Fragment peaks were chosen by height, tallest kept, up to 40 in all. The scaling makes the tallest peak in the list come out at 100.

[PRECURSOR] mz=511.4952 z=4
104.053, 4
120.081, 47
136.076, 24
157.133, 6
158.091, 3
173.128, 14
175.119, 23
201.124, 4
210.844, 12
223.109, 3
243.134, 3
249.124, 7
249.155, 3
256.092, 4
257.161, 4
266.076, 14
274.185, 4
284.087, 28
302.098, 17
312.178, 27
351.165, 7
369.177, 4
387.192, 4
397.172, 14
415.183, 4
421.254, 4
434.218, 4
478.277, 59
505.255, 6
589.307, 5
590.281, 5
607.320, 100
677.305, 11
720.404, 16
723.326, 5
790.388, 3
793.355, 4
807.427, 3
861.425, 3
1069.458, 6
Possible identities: {"FENRPMMYIALSYDHR": "90%"}
Modifications: none
Elemental formula: C91H135N25O25S2
Calculated mass: 2041.9502 Da
Intensity explained: 31%
Cleavages seen: 6 of 15
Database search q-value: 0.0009
Peak identities: 120.08 immonium F | 312.18 y2 | 136.08 immonium Y | 175.12 y1 | 677.31 y5 | 249.12 a2 | 1069.46 b8 | 104.05 immonium M | 861.43 y7 | 790.39 y6 | 158.09 y1-NH3

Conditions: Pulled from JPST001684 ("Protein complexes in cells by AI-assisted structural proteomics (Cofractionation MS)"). The biological material was derived from Bacillus subtilis subsp. subtilis str. 168. Peptides were generated by digestion with trypsin. The experiment used Q Exactive as its mass spectrometer.